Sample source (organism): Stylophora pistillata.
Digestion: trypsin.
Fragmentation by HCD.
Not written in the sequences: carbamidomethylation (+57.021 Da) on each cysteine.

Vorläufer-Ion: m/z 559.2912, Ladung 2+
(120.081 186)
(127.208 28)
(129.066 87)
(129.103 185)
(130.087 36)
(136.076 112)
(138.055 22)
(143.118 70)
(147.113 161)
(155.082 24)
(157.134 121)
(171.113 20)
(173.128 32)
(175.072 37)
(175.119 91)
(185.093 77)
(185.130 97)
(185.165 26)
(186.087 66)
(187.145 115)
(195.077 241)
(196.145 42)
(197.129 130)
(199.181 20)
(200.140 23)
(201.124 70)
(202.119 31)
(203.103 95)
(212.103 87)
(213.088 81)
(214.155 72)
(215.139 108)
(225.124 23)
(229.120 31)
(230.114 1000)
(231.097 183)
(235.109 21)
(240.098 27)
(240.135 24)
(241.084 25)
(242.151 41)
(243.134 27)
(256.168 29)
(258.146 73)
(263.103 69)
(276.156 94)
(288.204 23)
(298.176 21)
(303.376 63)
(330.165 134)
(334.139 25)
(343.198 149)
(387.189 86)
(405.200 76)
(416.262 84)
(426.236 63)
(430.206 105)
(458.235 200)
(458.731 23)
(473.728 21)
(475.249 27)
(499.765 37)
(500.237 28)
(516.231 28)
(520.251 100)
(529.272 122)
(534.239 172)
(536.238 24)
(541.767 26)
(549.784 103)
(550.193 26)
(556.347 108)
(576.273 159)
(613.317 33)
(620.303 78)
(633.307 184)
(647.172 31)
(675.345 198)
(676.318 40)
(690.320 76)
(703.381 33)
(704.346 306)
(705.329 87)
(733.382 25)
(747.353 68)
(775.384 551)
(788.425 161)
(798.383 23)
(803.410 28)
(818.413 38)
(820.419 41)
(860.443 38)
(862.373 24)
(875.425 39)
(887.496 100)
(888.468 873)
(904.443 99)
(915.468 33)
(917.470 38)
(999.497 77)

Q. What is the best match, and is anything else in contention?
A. TQLAAVEEEK
Est. probability: 99%

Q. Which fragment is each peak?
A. 129.103 y1-H2O; 130.087 y1-NH3; 143.118 internal-AV-CO; 147.113 y1; 157.134 internal-LA-CO; 171.113 internal-AV; 185.130 internal-LA; 201.124 internal-VE-CO; 202.119 a2; 212.103 b2-H2O; 213.088 b2-NH3; 214.155 internal-QL-CO; 229.120 internal-VE; 230.114 b2; 242.151 internal-QL; 256.168 internal-LAA; 258.146 y2-H2O; 276.156 y2; 343.198 b3; 387.189 y3-H2O; 405.200 y3; 499.765 y9-H2O 2+; 516.231 y4-H2O; 534.239 y4; 633.307 y5; 704.346 y6; 775.384 y7; 888.468 y8; 999.497 y9-NH3

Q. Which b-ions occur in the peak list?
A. b2 and b3.

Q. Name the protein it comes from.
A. Uncharacterized protein (M1SUN2), residues 601 to 610.

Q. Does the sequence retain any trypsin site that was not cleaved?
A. None were missed.